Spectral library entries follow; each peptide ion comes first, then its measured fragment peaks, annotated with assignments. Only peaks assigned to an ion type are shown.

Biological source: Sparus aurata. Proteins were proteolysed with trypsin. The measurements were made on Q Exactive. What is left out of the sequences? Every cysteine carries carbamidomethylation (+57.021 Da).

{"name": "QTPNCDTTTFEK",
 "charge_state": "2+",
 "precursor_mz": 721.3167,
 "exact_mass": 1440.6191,
 "mz_array": [129.102, 130.086, 147.113, 202.118, 212.103, 230.113, 258.145, 423.221, 487.159, 524.272, 584.213, 598.253, 606.763, 625.317, 712.308, 726.361, 841.391, 1001.420, 1115.470, 1212.519],
 "intensity_array": [297, 246, 394, 328, 999, 435, 214, 274, 144, 185, 159, 169, 769, 317, 346, 441, 456, 420, 703, 879],
 "label": ["y(1)-H2O", "y(1)-NH3", "y(1)", "a(2)", "b(2)-H2O", "b(2)", "y(2)-H2O", "y(3)", "internal PNCD", "y(4)", "b(5)-NH3", "y(10)-NH3++", "y(10)++", "y(5)", "p-H2O++", "y(6)", "y(7)", "y(8)", "y(9)", "y(10)"]}
Conf.: very high, 99%

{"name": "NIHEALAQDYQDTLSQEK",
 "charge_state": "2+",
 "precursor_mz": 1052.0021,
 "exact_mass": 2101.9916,
 "mz_array": [239.113, 249.097, 258.143, 267.109, 347.181, 348.164, 365.192, 491.244, 494.236, 565.272, 678.354, 705.377, 749.386, 820.403, 938.436, 1111.530, 1226.550, 1354.611, 1425.651, 1538.731, 1609.771, 1738.822, 1739.816],
 "intensity_array": [276, 247, 189, 278, 527, 195, 626, 344, 663, 999, 766, 598, 478, 261, 470, 337, 286, 385, 791, 395, 573, 305, 367],
 "label": ["internal HE-CO", "internal HE-H2O", "y(2)-H2O", "internal HE", "b(3)-H2O", "b(3)-NH3", "b(3)", "y(4)", "b(4)", "b(5)", "b(6)", "y(6)", "b(7)", "y(7)", "y(16)++", "y(9)", "y(10)", "y(11)", "y(12)", "y(13)", "y(14)", "y(15)", "y(15) iso1"]}
Conf.: very high, 99%

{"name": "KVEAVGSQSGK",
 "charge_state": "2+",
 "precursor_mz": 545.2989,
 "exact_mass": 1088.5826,
 "mz_array": [84.081, 101.071, 129.102, 147.113, 204.134, 228.170, 291.166, 402.200, 527.319, 563.278, 662.343, 733.384, 844.410, 862.428, 961.490],
 "intensity_array": [700, 60, 999, 86, 74, 84, 62, 48, 47, 237, 67, 227, 65, 265, 146],
 "label": ["immonium K-NH3", "immonium Q", "y(1)-H2O", "y(1)", "y(2)", "b(2)", "y(3)", "y(4)-NH3", "b(5)", "y(6)", "y(7)", "y(8)", "y(9)-H2O", "y(9)", "y(10)"]}
Conf.: very high, 99%